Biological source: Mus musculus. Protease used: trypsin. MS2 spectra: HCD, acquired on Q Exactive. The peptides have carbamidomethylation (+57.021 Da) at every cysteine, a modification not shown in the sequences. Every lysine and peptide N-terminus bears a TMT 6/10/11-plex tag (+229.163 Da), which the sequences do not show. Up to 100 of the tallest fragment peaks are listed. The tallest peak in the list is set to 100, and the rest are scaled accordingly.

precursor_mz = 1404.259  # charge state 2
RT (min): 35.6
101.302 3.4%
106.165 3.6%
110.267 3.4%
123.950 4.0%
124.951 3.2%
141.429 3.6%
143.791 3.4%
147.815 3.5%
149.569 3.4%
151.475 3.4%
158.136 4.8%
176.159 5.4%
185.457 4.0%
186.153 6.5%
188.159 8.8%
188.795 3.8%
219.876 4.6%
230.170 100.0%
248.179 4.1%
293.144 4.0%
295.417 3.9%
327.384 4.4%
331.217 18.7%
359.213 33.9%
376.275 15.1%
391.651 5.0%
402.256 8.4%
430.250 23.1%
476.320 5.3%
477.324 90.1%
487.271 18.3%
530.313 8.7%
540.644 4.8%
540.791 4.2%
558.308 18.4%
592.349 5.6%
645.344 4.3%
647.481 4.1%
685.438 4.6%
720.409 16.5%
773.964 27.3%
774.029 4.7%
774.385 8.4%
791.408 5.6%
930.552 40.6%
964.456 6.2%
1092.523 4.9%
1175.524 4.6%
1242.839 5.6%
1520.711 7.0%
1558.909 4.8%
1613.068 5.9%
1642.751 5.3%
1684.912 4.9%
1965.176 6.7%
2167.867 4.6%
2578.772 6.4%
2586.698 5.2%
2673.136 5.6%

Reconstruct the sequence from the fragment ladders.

With a charge of 2+, the precursor at m/z 1404.259 amounts to 2806.503 Da as a neutral molecule.

y ladder, read from the C-terminal end, beginning with water plus a proton (19.018):
y1 376.275: +357.257 = K(+229.16)
y2 477.324: +101.049 = T
y3 592.349: +115.025 = D
y4 720.409: +128.060 = Q
y6 930.552: +210.143 = possibly L/I + P (order not shown)
Gap from the last y ion to MH+: 1876.96 = an unread stretch

From the N-terminus, the b series, with one proton (1.007) as its origin:
b1 359.213: +358.206 = E with the terminal +229.16
b2 430.250: +71.037 = A
b3 487.271: +57.021 = G
b4 558.308: +71.037 = A
b5 645.344: +87.036 = S
b6 774.385: +129.041 = E
b7 964.456: +190.071 = W(+3.99)
b8 1092.523: +128.067 = Q
b? 1520.711: +428.188 = an unread stretch

The complement of y 930.552 lies 357.25 from b 1520.711: K(+229.16)

So far the sequence reads EAGASEW(+3.99)Q[428.188]K[210.143]QDTK, with masses in place of the unread parts.

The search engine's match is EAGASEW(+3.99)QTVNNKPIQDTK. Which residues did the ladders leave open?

428.188 Da is TVNN, whose residues add up to 428.202.
210.143 Da is PI, whose residues add up to 210.137.
Its calculated mass is 2806.507 Da, and the precursor gives 2806.503.

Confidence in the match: 90%
Marked peaks: {"376.275": "y(1)", "477.324": "y(2)", "592.349": "y(3)", "720.409": "y(4)", "930.552": "y(6)", "359.213": "b(1)", "430.250": "b(2)", "487.271": "b(3)", "558.308": "b(4)", "645.344": "b(5)", "774.385": "b(6)", "964.456": "b(7)", "1092.523": "b(8)", "1520.711": "b(12)", "331.217": "a(1)", "402.256": "a(2)", "530.313": "a(4)", "230.170": "tag ion"}